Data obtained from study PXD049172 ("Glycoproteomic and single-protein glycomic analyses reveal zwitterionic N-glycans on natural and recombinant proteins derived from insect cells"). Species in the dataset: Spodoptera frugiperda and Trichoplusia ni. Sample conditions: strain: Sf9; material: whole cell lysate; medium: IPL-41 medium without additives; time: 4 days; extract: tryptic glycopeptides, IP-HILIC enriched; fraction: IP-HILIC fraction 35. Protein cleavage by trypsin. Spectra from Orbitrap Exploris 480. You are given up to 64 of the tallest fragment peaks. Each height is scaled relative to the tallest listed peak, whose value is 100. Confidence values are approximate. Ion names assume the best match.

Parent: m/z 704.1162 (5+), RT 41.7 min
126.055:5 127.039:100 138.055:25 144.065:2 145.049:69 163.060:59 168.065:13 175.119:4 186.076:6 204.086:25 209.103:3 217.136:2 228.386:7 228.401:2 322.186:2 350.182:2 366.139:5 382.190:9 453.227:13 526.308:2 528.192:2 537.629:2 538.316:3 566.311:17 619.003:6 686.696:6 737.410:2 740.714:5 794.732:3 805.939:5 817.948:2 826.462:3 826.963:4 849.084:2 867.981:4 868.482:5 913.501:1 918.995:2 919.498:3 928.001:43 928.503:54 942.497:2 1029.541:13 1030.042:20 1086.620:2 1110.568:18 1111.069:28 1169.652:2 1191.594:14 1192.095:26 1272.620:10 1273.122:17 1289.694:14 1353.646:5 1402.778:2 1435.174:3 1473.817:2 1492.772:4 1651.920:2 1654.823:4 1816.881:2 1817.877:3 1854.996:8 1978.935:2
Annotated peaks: y1+ at 175.119, y4+ at 526.308, y9+ at 1086.620, b3+ at 382.190, b4+ at 453.227, b5+ at 566.311, b8+ at 913.501, a2+ at 217.136, a5+ at 538.316, HexNAc fragment oxonium at 138.055, HexNAc fragment oxonium at 144.065, HexNAc-2H2O oxonium at 168.065, HexNAc-H2O oxonium at 186.076, HexNAc oxonium at 204.086, HexHexNAc oxonium at 366.139, Hex2HexNAc oxonium at 528.192, Y1+++ at 619.003, Y2+++ at 686.696, Y3+++ at 740.714, Y4+++ at 794.732, Y0++ at 826.462, Y1++ at 928.001, Y2++ at 1029.541, Y3++ at 1110.568, Y4++ at 1191.594, Y5++ at 1272.620, Y0+ at 1651.920, Y1+ at 1854.996, int. LHA at 322.186, Y0++ 13C at 826.963, Y1++ 13C at 928.503, Y2++ 13C at 1030.042, Y3++ 13C at 1111.069, Y4++ 13C at 1192.095, Y5++ 13C at 1273.122
Possible peptides: {"MLHALPHIN[Glycan:HexNAc2Hex9]VTLHR": "fairly high"}
Molecular formula: C144H238N26O72S
Calculated monoisotopic mass: 3515.5482 Da
Share of listed intensity explained: 57%
Bond coverage: 6 of 13
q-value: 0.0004
Residues the ladder does not order: M1-H3, P6-I8, N9-V10, T11-H13